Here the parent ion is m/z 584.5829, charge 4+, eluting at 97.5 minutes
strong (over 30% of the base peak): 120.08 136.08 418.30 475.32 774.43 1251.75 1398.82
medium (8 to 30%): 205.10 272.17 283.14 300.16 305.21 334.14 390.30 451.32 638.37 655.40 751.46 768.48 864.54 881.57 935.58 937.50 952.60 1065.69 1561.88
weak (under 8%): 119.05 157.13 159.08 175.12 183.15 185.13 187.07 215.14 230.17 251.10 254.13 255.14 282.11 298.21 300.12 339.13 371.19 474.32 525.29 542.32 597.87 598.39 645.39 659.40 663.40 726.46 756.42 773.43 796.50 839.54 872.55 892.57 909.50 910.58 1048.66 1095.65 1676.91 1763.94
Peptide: [TMTpro]-LGPSDYFGEIALLLNRPR
Match confidence: high
Mods: a TMTpro tag on the N-terminus; Mass error: +0.2 ppm; Explained intensity: 88%; Bonds covered: 16 of 17; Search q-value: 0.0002; Taxon: Rattus norvegicus
Ions assigned:
m/z 120.08: Imm-F
m/z 136.08: Imm-Y
m/z 475.32: b2
m/z 1251.75: y11
m/z 774.43: b5
m/z 1398.82: y12
m/z 418.30: b1
m/z 952.60: y8
m/z 1065.69: y9
m/z 935.58: y8-NH3
m/z 751.46: y6-NH3
m/z 864.54: y7-NH3
m/z 638.37: y5-NH3
m/z 881.57: y7
m/z 1561.88: y13
m/z 937.50: b6
m/z 768.48: y6
m/z 334.14: int. FGE
m/z 305.21: cleaved tag
m/z 390.30: a1
m/z 300.16: int. GEI
m/z 272.17: y2
m/z 655.40: y5
m/z 205.10: int. FG
m/z 371.19: int. GEIA
m/z 525.29: y4-NH3
m/z 756.42: b5-H2O
m/z 187.07: int. GE
m/z 175.12: y1
m/z 597.87: y10++
m/z 185.13: int. IA
m/z 1763.94: y15
m/z 1676.91: y14
m/z 659.40: b4
m/z 1048.66: y9-NH3
m/z 157.13: int. IA-CO
m/z 282.11: int. PSD-H2O
m/z 542.32: y4
m/z 909.50: a6
m/z 255.14: y2-NH3
m/z 298.21: int. IAL
m/z 300.12: int. PSD
m/z 159.08: int. GE-CO

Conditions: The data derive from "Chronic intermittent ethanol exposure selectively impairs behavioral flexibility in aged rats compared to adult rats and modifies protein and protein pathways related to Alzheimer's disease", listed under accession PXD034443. Organism: Rattus norvegicus. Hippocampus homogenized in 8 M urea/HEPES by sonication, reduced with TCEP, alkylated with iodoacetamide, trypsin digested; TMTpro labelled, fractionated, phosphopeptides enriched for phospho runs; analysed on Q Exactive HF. Digestion enzyme: trypsin. Acquisition was done on Q Exactive HF.